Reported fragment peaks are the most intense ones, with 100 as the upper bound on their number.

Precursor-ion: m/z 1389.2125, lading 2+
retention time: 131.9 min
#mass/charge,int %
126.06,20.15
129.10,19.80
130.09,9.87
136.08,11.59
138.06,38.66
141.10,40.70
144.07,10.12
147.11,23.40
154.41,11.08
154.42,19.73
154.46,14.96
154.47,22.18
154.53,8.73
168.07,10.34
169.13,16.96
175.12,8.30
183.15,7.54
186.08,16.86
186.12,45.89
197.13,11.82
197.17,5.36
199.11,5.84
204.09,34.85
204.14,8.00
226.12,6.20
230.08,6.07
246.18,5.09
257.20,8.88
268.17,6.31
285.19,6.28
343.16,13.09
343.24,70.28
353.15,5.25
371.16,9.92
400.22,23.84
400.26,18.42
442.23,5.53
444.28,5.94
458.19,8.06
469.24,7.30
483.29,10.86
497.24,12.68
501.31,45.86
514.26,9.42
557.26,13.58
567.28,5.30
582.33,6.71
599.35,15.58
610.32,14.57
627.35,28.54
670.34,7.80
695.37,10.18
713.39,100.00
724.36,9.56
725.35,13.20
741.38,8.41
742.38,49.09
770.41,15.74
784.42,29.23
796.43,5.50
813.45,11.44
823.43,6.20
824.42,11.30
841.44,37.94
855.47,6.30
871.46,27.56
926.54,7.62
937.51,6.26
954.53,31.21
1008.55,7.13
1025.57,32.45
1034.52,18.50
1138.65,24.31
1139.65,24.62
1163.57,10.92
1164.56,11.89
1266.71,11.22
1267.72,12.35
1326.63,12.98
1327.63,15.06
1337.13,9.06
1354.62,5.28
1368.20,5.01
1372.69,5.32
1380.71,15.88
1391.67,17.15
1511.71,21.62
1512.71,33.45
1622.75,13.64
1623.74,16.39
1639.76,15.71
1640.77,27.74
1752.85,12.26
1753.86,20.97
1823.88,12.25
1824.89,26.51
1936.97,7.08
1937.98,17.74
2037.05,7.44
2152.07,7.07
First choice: (+57.02)-KVDNIDVLAIQGQYEYSAPDGTPVK, probability 90%
PTMs: carbamidomethylation on the N-terminus | Chemical formula: C123H193N31O42 | Calculated mass: 2776.3919 Da | Explained intensity: 72% | Cleavages seen: 22 of 24 | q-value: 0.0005
Fragment assignments: [(129.10, "y1-H2O"), (130.09, "y1-NH3"), (136.08, "imm. Y"), (147.11, "y1"), (169.13, "internal PV-CO"), (186.12, "b1"), (197.13, "internal PV"), (199.11, "internal TP"), (230.08, "internal DN"), (246.18, "y2"), (257.20, "a2"), (268.17, "b2-NH3"), (285.19, "b2"), (343.16, "internal DNI"), (343.24, "y3"), (371.16, "internal SAPD"), (400.22, "b3"), (442.23, "internal VDNI"), (444.28, "y4"), (458.19, "internal DNID"), (483.29, "y5-H2O"), (497.24, "b4-NH3"), (501.31, "y5"), (514.26, "b4"), (567.28, "internal PDGTPV"), (599.35, "a5"), (610.32, "b5-NH3"), (627.35, "b5"), (695.37, "y7-H2O"), (713.39, "y7"), (724.36, "b6-H2O"), (725.35, "b6-NH3"), (742.38, "b6"), (784.42, "y8"), (813.45, "a7"), (823.43, "b7-H2O"), (824.42, "b7-NH3"), (841.44, "b7"), (871.46, "y9"), (926.54, "a8"), (954.53, "b8"), (1008.55, "b9-NH3"), (1025.57, "b9"), (1034.52, "y10"), (1138.65, "b10"), (1139.65, "b10 M+1"), (1163.57, "y11"), (1164.56, "y11 M+1"), (1266.71, "b11"), (1267.72, "b11 M+1"), (1326.63, "y12"), (1327.63, "y12 M+1"), (1380.71, "prec-NH3(2+)"), (1511.71, "y14"), (1512.71, "y14 M+1"), (1622.75, "y15-NH3"), (1623.74, "y15-NH3 M+1"), (1639.76, "y15"), (1640.77, "y15 M+1"), (1752.85, "y16"), (1753.86, "y16 M+1"), (1823.88, "y17"), (1824.89, "y17 M+1"), (1936.97, "y18")]

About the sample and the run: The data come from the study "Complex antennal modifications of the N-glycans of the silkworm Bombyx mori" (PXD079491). The sample comes from Bombyx mori. The sample: extract: HILIC glycopeptide enrichment, trypsin in-solution digest. Proteins were cut into peptides with trypsin. Fragmentation: HCD; instrument: Q Exactive HF.